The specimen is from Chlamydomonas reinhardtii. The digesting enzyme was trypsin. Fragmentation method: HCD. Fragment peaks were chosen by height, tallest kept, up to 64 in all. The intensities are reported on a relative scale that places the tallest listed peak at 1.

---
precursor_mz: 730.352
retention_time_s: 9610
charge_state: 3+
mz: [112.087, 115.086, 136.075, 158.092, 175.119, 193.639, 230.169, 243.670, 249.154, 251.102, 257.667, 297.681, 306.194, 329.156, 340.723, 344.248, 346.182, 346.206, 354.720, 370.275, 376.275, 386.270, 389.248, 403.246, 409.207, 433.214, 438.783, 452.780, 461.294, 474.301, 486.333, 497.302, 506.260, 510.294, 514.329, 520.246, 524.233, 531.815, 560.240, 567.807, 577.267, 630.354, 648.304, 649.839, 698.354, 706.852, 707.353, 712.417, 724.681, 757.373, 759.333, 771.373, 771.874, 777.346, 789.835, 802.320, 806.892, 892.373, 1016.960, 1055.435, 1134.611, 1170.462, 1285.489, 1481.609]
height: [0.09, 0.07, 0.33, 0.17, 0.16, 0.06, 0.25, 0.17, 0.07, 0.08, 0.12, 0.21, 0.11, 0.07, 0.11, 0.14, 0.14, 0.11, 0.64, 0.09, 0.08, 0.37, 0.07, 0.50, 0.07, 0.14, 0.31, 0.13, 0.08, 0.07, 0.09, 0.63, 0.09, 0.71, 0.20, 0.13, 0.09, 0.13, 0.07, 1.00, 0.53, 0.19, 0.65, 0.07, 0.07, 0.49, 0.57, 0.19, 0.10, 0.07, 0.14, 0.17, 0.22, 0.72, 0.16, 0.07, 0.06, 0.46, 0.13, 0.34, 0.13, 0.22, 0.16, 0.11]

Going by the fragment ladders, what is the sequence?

Precursor (3+) at m/z 730.352: neutral mass 2188.034 Da.

Take water plus a proton (19.018) as the start and read the y series from the C-terminus:
y1 175.119: +156.101 = R
y? 346.182: +171.063 = tentatively G + N, order unknown
y? 433.214: +87.032 = S
y? 520.246: +87.032 = S
y? 577.267: +57.021 = G
y? 648.304: +71.037 = A
y? 777.346: +129.042 = E
y? 892.373: +115.027 = D
y? 1055.435: +163.062 = Y
y? 1170.462: +115.027 = D
y? 1285.489: +115.027 = D
y? 1481.609: +196.120 = tentatively P + V, order unknown
Remainder from the last y ion to MH+: 707.43 = a stretch of undetermined residues

Start at 1.007 (a proton) and follow the b series from the N-terminus:
b1 386.270: +385.263 = R with the terminal +229.16
b2 514.329: +128.059 = Q
b? 1134.611: +620.282 = a stretch of undetermined residues

From b 514.329, y 1481.609 and the neutral mass: 194.11 = possibly P + P

These singly charged ions give only part of the sequence: (+229.16)-RQ<gap 194.11><gap 196.120>DDYDEAGSS<gap 171.063>R.

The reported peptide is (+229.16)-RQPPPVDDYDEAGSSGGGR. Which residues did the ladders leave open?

- PP: calculated 194.106, observed 194.11
- PV: calculated 196.121, observed 196.120
- GGG: calculated 171.064, observed 171.063
Its calculated mass is 2188.035 Da, and the precursor gives 2188.034.

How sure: 99%
Peak assignments: 112.087 = imm(R-NH3), 136.075 = imm(Y), 158.092 = y1-NH3, 175.119 = y1, 193.639 = b1^2+, 230.169 = intact tag, 249.154 = b2-NH3^2+, 257.667 = b2^2+, 297.681 = b3-NH3^2+, 306.194 = b3^2+, 329.156 = y4-NH3, 346.182 = y4, 346.206 = b4-NH3^2+, 354.720 = b4^2+, 386.270 = b1, 403.246 = b5^2+, 409.207 = internal-PPVD, 433.214 = y5, 452.780 = b6^2+, 486.333 = a2, 497.302 = b2-NH3, 506.260 = internal-PPPVD, 510.294 = b7^2+, 514.329 = b2, 520.246 = y6, 524.233 = internal-PPVDD, 560.240 = y7-NH3, 567.807 = b8^2+, 577.267 = y7, 648.304 = y8, 706.852 = b10^2+, 707.353 = b10^2+ isotope, 724.681 = precursor-NH3^3+, 759.333 = y9-H2O, 771.373 = b11^2+, 771.874 = b11^2+ isotope, 777.346 = y9, 789.835 = y16^2+, 806.892 = b12^2+, 892.373 = y10, 1055.435 = y11, 1134.611 = b8, 1170.462 = y12, 1285.489 = y13, 1481.609 = y15